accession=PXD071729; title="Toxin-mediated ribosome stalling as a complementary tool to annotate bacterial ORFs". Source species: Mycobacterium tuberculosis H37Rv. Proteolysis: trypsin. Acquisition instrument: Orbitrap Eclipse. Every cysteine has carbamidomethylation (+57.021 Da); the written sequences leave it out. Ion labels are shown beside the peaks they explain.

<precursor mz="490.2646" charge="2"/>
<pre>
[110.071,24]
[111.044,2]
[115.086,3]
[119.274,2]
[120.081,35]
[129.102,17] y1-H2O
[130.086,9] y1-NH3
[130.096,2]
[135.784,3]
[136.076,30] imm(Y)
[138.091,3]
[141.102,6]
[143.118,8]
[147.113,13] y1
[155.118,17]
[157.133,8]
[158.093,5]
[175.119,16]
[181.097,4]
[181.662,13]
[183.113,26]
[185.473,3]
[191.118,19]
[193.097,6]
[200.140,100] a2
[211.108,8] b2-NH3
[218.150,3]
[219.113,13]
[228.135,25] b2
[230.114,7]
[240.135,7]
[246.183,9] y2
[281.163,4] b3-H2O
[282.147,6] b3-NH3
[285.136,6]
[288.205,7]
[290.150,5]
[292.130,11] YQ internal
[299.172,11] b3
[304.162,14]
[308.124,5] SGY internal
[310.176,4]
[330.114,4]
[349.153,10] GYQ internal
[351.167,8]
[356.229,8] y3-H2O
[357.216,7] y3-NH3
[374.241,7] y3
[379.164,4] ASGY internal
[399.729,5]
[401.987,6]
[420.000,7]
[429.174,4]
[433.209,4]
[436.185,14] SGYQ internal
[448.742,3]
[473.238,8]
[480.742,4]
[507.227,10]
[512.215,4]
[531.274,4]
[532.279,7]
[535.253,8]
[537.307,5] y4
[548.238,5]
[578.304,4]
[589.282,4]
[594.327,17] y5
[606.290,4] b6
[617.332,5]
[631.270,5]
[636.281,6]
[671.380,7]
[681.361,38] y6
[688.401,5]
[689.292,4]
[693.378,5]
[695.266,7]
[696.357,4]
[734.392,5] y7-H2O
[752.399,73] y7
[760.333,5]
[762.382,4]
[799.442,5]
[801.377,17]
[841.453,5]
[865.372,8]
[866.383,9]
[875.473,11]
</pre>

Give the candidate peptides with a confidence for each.
NLASGYQVK
Confidence: 99%
Probable co-eluting peptide: FAALM[Oxidation]GHSE [z=2] - b2 219.113, b3 290.150, y4 429.174, y6 689.292, y7 760.333